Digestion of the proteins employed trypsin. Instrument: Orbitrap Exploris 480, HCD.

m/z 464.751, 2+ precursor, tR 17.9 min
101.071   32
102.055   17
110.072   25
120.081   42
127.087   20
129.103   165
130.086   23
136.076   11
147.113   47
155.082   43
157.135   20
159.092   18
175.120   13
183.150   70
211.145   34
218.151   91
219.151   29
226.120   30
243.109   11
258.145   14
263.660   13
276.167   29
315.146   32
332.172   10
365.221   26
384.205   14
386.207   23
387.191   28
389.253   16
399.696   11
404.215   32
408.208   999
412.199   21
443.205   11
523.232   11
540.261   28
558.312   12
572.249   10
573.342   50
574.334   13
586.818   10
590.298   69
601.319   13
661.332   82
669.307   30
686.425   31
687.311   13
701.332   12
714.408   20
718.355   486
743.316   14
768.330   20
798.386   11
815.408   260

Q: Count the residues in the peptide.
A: 8 amino acid residues.

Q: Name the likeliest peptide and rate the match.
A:
1) LPGAWQEK 99%

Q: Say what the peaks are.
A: imm. Q (101.071), imm. E (102.055), internal-PG-28 (127.087), y1-18 (129.103), y1-17 (130.086), y1 (147.113), internal-PG (155.082), imm. W (159.092), a2 (183.150), b2 (211.145), internal-PGA (226.120), y2-18 (258.145), internal-WQ (315.146), y3-18 (386.207), y3-17 (387.191), y7-17^2+ (399.696), y3 (404.215), y7^2+ (408.208), internal-PGAW (412.199), internal-GAWQ (443.205), internal-PGAWQ (540.261), y4 (590.298), y5 (661.332), y6-17 (701.332), y6 (718.355), y7-17 (798.386), y7 (815.408)